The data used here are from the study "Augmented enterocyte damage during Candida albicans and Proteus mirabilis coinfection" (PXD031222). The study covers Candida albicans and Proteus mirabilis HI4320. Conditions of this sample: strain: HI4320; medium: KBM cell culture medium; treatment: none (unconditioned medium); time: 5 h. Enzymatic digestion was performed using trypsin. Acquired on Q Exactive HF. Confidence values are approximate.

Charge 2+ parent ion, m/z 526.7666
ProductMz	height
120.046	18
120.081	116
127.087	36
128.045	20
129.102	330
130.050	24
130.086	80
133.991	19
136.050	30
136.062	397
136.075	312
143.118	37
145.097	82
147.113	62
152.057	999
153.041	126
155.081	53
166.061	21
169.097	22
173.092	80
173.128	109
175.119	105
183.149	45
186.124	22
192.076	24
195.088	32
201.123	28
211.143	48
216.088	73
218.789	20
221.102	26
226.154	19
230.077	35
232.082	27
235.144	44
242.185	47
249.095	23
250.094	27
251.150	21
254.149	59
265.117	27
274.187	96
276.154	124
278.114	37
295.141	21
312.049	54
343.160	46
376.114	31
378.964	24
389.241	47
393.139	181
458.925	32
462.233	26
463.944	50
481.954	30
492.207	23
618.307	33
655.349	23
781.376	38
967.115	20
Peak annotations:
y2+ +KE	276.154
y3+ +L	389.241
y5+ +ND	618.307
y6+ +Y	781.376
b2+ +AT	173.092
y1-H2O+	130.050
b2-H2O+	155.081
b3-H2O+	254.149
a2+	145.097
Imm-Y	136.075
First choice: ATVYNDLKE (confidence 98%)
Elemental formula: C46H73N11O17
Theoretical neutral mass: 1051.5186 Da
Error: +0.1 ppm
Measured neutral mass: 1051.519 Da
Order not shown by the fragments: A1-T2, N5-D6, K8-E9